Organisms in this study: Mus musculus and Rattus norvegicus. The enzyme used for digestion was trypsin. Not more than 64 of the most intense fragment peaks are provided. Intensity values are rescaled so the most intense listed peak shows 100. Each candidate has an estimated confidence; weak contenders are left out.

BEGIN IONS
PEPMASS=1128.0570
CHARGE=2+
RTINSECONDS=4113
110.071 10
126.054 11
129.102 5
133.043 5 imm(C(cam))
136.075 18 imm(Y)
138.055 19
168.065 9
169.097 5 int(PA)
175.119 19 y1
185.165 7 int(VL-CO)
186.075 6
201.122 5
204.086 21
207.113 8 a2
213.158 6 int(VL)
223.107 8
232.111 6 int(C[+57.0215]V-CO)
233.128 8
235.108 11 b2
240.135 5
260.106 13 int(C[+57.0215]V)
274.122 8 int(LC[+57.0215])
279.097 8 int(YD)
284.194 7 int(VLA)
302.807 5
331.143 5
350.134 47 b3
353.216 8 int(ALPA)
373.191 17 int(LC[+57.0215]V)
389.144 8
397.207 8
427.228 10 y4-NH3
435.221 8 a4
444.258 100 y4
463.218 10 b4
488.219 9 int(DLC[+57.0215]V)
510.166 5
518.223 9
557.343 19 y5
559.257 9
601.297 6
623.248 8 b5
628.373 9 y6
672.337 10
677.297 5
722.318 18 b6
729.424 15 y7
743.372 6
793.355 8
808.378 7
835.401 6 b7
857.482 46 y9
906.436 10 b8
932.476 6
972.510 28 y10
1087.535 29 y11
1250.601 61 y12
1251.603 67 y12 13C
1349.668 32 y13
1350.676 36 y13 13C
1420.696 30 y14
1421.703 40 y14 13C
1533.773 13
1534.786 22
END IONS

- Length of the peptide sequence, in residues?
  Number of residues: 21.

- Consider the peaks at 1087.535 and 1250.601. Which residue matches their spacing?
  gap=163.066; residue=tyrosine (Y); residue mass=163.063

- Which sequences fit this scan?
  1. AYDLC[+57.0215]VLAVYDDGATALPATR	99%

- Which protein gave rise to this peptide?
  Leucine-rich repeat and fibronectin type III domain-containing protein 1 (Lrfn1, Q2WF71, Mus musculus), residues 488 to 508 (not unique: other genes encoding it, 1).

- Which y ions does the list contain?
  y1, y4, y5, y6, y7, y9, y10, y11, y12, y13 and y14.

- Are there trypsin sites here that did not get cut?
  The peptide contains none.